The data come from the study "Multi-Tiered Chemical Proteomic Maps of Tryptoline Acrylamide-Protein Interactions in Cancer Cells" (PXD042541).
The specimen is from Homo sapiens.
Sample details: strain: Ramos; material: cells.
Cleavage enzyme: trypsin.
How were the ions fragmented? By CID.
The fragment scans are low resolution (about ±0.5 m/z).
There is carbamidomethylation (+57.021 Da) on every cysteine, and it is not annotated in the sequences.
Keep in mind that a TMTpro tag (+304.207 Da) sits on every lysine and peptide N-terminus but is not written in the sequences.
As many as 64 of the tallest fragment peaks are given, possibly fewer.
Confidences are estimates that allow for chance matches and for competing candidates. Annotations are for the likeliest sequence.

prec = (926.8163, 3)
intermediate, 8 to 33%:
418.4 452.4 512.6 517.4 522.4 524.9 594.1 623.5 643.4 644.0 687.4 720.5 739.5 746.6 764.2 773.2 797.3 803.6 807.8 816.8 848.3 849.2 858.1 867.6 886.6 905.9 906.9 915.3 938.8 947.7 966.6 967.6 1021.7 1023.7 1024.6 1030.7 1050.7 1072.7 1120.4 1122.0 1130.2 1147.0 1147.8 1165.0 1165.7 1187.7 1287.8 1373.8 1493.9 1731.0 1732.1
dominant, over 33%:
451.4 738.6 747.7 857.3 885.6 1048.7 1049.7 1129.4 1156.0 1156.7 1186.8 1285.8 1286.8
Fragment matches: 418.4 -> b1, 451.4 -> y1, 452.4 -> y1 iso1, 517.4 -> b2, 522.4 -> y2, 524.9 -> y6^2, 594.1 -> b8^2, 623.5 -> y3, 720.5 -> y4-H2O, 738.6 -> y4, 739.5 -> y4 iso1, 746.6 -> b4, 747.7 -> y11^2, 764.2 -> b12-H2O^2, 773.2 -> b12^2, 797.3 -> y12^2, 803.6 -> b5, 816.8 -> b13^2, 857.3 -> b14-H2O^2, 867.6 -> y5-H2O, 885.6 -> y5, 886.6 -> y5 iso1, 947.7 -> b15^2, 966.6 -> b6, 967.6 -> b6 iso1, 1023.7 -> b7, 1024.6 -> b7 iso1, 1030.7 -> y6-H2O, 1048.7 -> y6, 1049.7 -> y6 iso1, 1129.4 -> b18^2, 1147.8 -> y7, 1156.0 -> b19-H2O^2, 1165.0 -> b19^2, 1186.8 -> b8, 1187.7 -> b8 iso1, 1285.8 -> b9, 1286.8 -> b9 iso1, 1493.9 -> y11, 1731.0 -> b14, 1732.1 -> b14 iso1
Likeliest peptide: IVDNGYGYVSN(+0.98)GSVYFDTAK
Probability correct: 0.70
Could also be: IVDN(+0.98)GYGYVSNGSVYFDTAK (confidence 0.15)
These differ only in where the modification sits.
Precursor neutral mass: 2777.427 Da